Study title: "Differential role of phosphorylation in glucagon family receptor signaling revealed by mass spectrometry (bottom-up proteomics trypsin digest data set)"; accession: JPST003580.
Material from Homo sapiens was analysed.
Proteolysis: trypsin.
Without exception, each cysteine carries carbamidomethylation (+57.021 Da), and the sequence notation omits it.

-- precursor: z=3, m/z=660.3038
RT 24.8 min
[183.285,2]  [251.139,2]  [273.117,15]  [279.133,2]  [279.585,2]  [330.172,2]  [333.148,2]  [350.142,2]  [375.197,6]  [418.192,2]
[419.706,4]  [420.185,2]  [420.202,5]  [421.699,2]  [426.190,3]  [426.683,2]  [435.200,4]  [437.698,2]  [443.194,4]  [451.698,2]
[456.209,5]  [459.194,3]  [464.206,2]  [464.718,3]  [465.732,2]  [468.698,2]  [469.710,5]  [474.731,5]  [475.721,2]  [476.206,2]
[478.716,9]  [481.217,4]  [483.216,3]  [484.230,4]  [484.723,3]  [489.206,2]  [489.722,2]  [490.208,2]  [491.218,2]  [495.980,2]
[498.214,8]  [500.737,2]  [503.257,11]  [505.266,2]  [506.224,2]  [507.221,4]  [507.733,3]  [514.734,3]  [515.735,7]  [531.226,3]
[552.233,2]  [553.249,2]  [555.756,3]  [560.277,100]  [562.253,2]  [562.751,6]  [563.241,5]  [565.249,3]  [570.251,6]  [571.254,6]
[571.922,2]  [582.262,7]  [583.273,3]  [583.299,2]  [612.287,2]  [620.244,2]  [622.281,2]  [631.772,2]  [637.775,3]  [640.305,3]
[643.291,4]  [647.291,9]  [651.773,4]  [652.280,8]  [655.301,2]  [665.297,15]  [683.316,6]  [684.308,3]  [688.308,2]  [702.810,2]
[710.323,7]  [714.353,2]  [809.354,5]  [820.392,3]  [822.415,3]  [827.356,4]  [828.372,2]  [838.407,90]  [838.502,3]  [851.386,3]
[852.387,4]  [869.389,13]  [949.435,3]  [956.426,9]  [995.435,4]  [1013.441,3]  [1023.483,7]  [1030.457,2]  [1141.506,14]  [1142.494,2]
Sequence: not identified
Precursor neutral mass: 1977.890 Da